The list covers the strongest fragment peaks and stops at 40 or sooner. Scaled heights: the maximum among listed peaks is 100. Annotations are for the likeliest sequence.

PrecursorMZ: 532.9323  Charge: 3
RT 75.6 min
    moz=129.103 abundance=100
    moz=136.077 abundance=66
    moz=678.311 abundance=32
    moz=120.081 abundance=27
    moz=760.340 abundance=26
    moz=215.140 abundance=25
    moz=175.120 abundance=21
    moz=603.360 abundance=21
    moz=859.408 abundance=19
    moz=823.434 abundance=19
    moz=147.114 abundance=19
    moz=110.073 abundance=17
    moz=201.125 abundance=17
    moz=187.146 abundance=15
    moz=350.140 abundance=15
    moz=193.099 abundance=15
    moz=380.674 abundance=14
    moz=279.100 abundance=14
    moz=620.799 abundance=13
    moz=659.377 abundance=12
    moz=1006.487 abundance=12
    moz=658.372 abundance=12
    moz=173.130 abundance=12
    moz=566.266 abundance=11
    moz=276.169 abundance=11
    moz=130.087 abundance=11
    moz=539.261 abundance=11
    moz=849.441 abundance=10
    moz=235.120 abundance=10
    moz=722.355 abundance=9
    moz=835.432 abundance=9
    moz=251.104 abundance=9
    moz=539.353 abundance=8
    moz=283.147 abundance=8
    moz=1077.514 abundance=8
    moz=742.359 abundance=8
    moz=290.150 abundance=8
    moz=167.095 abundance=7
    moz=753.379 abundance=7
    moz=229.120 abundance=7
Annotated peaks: 175.120 [y1] | 290.150 [y2] | 566.266 [y4] | 760.340 [y5] | 380.674 [y5++] | 859.408 [y6] | 1006.487 [y7] | 1077.514 [y8] | 539.261 [y8++] | 620.799 [y9++] | 678.311 [y10++] | 742.359 [y11++] | 251.104 [internal DY-CO] | 279.100 [internal DY] | 350.140 [internal DYA] | 110.073 [imm H] | 120.081 [imm F] | 136.077 [imm Y]
Leading candidate: LKDYAFVH[Carbamidomethyl]FEDR (confidence 0.85); something unlisted (confidence 0.15)
PTMs: carbamidomethylation on H8
Chemical formula: C74H105N19O21
Precursor mass error: +1.1 ppm
Bonds covered: 10 of 11
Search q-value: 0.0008
Source protein: Heterogeneous nuclear ribonucleoprotein R (HNRNPR, O43390)
Location: 373-384
Order not fixed by the main ion series: F9-E10

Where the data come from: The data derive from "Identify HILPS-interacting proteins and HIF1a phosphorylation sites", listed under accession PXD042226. This sample is of Homo sapiens origin. Conditions of this sample: material: RNA pull-down eluate; treatment: bait: biotinylated sense HILPS RNA. The protein sample was treated with trypsin for digestion. MS2 spectra: HCD, acquired on Q Exactive.